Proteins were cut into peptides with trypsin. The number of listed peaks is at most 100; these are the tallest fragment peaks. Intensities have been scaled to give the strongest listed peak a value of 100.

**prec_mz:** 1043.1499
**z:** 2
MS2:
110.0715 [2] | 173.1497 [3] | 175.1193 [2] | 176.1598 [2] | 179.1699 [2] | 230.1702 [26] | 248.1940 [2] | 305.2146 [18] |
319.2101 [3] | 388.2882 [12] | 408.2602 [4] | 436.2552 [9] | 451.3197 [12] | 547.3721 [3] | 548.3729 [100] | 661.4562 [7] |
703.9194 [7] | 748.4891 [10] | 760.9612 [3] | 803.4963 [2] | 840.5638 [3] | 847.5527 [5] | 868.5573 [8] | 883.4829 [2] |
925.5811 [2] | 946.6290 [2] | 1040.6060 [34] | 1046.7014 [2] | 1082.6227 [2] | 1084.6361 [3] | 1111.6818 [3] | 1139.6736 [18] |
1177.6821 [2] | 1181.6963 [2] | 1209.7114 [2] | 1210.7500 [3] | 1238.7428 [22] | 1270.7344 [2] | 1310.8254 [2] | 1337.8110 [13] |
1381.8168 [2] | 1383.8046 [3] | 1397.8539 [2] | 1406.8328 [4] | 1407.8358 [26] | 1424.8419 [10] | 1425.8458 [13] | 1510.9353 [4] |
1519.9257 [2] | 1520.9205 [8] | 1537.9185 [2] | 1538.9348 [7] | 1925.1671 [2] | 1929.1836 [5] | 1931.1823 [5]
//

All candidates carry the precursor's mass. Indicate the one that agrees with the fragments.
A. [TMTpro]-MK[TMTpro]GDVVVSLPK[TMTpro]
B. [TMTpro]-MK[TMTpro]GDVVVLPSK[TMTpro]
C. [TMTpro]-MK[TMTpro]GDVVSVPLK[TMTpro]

A, peptide [TMTpro]-MK[TMTpro]GDVVVSLPK[TMTpro].

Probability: 0.99
Explained peaks:
548.3729 y2
1040.6060 b4
1238.7428 b6
305.2146 whole tag
1139.6736 b5
1337.8110 b7
1425.8458 b8 isotope
451.3197 y1
1424.8419 b8
748.4891 y4
436.2552 b1
868.5573 b2
661.4562 y3
703.9194 b8-H2O 2+
847.5527 y5
408.2602 a1
1406.8328 b8-H2O
840.5638 a2
760.9612 b9-NH3 2+
1111.6818 a5
1210.7500 a6
946.6290 y6
1537.9185 b9
1519.9257 b9-H2O
925.5811 b3